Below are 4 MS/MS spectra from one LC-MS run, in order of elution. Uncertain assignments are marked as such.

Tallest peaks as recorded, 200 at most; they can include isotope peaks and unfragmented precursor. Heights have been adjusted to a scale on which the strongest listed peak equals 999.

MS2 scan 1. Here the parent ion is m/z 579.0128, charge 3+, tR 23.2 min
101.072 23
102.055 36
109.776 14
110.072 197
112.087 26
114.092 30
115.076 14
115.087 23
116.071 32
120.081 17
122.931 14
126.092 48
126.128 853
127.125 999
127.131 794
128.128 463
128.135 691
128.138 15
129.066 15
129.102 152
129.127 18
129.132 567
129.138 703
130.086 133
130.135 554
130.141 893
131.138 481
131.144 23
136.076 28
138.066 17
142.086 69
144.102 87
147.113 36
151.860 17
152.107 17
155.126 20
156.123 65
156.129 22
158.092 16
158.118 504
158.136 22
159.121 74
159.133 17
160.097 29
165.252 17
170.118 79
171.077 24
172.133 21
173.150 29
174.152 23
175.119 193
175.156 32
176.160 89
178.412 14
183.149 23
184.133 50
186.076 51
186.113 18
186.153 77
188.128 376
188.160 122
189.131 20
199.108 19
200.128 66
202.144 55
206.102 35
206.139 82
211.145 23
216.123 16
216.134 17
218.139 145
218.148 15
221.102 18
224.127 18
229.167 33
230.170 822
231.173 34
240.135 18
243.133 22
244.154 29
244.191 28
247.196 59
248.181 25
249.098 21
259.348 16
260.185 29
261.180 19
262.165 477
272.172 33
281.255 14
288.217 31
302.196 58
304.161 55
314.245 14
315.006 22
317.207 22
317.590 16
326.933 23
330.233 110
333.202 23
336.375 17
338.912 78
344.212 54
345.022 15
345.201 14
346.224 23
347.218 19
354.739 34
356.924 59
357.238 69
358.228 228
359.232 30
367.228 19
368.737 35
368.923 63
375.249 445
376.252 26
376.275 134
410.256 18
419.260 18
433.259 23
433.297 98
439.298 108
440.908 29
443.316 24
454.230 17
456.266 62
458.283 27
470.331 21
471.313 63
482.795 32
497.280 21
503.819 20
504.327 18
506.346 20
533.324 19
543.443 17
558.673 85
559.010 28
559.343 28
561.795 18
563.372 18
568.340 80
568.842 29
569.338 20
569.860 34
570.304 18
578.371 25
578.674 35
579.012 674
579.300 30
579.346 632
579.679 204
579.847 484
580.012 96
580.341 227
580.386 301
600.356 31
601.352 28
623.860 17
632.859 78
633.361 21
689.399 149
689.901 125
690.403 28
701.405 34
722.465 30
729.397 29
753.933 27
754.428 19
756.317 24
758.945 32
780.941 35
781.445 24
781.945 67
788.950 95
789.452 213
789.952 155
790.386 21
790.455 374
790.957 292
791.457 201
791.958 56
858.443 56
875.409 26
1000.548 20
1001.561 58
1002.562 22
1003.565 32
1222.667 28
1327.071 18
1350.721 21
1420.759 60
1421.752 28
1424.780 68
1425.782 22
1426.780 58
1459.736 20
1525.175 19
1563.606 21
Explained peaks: nothing assigned
Proposed peptide: no confident match

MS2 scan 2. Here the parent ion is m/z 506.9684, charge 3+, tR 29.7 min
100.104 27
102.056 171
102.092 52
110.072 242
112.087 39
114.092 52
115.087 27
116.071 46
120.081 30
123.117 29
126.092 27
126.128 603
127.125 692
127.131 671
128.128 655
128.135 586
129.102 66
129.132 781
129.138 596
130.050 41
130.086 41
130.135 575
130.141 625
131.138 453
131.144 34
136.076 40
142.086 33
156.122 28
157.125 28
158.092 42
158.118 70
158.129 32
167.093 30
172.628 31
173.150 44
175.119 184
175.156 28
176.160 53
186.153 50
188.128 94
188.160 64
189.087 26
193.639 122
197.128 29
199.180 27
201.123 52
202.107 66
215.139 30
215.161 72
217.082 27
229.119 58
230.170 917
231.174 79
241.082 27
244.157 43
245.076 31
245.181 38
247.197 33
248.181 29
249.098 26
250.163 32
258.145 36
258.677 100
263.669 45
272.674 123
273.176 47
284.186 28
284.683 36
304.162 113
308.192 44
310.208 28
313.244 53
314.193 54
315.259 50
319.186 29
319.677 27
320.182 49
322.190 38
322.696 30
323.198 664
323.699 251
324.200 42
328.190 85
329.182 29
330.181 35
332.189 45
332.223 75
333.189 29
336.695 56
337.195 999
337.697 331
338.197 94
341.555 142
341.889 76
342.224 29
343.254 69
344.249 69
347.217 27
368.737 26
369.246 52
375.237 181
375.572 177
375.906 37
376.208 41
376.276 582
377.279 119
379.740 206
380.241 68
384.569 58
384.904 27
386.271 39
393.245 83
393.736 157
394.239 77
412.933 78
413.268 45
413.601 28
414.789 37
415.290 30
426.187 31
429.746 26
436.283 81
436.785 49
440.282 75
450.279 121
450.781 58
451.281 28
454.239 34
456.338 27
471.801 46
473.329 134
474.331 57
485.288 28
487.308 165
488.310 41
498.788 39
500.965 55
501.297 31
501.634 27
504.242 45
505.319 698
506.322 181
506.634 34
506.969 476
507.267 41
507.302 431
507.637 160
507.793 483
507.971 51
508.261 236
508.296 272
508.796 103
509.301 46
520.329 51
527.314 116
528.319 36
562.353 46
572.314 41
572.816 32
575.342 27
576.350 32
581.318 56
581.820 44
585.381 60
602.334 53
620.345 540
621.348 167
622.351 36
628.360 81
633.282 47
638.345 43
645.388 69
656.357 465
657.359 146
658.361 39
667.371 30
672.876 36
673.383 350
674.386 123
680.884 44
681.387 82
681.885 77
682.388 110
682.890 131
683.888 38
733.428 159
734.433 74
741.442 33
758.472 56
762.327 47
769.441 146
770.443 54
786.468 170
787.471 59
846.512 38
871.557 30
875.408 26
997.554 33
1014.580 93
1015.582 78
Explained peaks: 102.06 Imm-E, 126.13 reporter, 127.13 reporter, 127.13 reporter, 128.13 reporter, 128.14 reporter, 129.13 reporter, 129.14 reporter, 130.14 reporter, 130.14 reporter, 131.14 reporter, 131.14 reporter, 230.17 tag ion, 231.17 tag ion iso1, 244.16 y2-H2O²⁺, 376.28 y1, 377.28 y1 iso1, 487.31 y2-H2O, 488.31 y2-H2O iso1, 500.97 precursor-H2O³⁺, 501.30 precursor-H2O³⁺ iso1, 501.63 precursor-H2O³⁺ iso2, 505.32 y2, 506.32 y2 iso1, 506.97 precursor³⁺, 507.30 precursor³⁺ iso1, 507.64 precursor³⁺ iso2, 507.97 precursor³⁺ iso3, 741.44 b5-NH3, 758.47 b5, 997.55 b7-NH3, 1014.58 b7, 1015.58 b7 iso1
Proposed peptide: (+229.16)-NTVTIQQEK(+229.16) [45%]

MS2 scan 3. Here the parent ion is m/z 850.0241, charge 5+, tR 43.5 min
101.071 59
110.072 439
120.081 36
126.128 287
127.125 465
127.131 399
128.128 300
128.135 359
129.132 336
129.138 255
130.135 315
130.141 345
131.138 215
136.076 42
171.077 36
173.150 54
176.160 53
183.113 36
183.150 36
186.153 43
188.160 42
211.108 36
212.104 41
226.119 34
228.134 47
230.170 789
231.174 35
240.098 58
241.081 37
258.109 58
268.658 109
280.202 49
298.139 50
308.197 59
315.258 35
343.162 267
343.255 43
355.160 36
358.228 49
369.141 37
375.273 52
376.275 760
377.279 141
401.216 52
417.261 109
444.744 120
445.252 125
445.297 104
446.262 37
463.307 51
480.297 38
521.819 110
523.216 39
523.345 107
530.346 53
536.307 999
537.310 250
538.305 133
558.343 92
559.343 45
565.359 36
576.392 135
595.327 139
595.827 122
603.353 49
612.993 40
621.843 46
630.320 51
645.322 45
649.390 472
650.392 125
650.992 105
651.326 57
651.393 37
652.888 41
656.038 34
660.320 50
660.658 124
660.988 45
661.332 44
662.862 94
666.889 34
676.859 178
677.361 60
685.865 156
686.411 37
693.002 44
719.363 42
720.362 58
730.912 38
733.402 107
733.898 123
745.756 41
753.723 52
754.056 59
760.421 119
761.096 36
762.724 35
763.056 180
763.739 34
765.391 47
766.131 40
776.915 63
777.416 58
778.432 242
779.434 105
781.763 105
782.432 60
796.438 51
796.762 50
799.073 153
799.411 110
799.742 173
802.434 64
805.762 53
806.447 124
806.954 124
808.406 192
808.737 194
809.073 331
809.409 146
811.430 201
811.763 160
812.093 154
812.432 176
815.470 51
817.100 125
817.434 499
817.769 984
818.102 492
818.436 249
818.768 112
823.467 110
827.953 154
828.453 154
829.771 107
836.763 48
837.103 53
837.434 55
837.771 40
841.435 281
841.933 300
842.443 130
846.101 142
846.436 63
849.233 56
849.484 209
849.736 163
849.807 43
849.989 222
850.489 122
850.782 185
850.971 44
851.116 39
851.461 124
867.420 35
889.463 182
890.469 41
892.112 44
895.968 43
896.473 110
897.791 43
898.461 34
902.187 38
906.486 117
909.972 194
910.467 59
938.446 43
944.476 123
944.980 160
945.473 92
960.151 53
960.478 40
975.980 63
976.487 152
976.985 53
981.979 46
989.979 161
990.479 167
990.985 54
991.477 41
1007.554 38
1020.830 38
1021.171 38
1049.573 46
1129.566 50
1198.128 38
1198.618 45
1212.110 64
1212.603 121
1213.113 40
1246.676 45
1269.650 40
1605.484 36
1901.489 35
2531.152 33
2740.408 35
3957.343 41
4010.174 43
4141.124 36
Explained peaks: nothing assigned
Proposed peptide: unidentified

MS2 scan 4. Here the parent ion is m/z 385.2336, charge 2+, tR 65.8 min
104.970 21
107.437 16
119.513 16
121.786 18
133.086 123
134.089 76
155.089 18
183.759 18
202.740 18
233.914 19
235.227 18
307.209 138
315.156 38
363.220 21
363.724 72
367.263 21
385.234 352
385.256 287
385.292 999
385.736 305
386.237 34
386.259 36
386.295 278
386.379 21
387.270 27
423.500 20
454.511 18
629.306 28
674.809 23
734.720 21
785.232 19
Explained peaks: nothing assigned
Proposed peptide: unidentified

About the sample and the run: The sample analysed here came from Mus musculus. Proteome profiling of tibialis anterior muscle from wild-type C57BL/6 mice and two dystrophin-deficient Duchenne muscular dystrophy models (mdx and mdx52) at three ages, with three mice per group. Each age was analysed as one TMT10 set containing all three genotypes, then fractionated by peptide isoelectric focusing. Sample details: strain: C57BL/6 background; material: tibialis anterior muscle; health: mixed: healthy and Duchenne muscular dystrophy models; multiplexed genotypes: wild type, mdx, mdx52 (3 mice each); fraction: IEF fraction 68. Digestion was done with trypsin. Spectra from Q Exactive, fragmentation method HCD.